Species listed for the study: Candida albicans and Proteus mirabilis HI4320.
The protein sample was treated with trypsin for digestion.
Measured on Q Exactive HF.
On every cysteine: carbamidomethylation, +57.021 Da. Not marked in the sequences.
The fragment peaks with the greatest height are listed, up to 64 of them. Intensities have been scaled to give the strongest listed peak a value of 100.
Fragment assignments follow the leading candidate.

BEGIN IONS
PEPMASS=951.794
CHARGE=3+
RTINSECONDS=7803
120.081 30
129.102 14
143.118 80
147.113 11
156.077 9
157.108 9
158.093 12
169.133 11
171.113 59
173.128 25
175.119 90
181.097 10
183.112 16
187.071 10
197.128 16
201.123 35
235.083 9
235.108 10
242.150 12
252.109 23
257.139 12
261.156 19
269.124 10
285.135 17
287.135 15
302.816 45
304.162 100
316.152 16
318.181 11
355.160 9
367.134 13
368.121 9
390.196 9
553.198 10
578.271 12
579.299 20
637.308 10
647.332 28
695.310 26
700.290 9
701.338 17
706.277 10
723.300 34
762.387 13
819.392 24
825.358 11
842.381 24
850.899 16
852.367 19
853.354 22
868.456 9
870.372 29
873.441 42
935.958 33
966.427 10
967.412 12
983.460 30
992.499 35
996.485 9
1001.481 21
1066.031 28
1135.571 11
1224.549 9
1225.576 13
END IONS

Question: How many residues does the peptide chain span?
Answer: 25 residues long.

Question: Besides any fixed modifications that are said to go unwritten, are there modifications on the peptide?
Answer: Nope.

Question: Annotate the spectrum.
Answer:
mz,ion
175.119,y1
304.162,y2
647.332,y5
873.441,y7
1001.481,y8
579.299,y9++
701.338,y11++
850.899,y14++
935.958,y16++
992.499,y17++
1066.031,y18++
171.113,b2
242.150,b3
723.300,b7
870.372,b8
983.460,b9
157.108,y1-H2O
158.093,y1-NH3
287.135,y2-NH3
842.381,y14-NH3++
706.277,b7-NH3
852.367,b8-H2O
853.354,b8-NH3
966.427,b9-NH3
1135.571,b11-H2O
143.118,a2
695.310,a7
187.071,int. AD
252.109,int. NH
257.139,int. HF-CO
285.135,int. HF
318.181,int. FIG
355.160,int. QPE
367.134,int. DNH
120.081,Imm-F

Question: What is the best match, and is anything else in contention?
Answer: GLADDNHFIGLAIDEDRQPELTEER
Confidence: firm

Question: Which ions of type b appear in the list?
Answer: b2, b3, b7, b8 and b9.

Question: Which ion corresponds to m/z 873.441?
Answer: For m/z 873.441, the assignment is y7: the last 7 residues (PELTEER), charge 1+.

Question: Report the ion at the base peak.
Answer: m/z 304.162, ion y2, the last 2 residues (ER), charge 1+.

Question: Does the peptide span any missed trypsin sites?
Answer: 1 left uncut: after R17.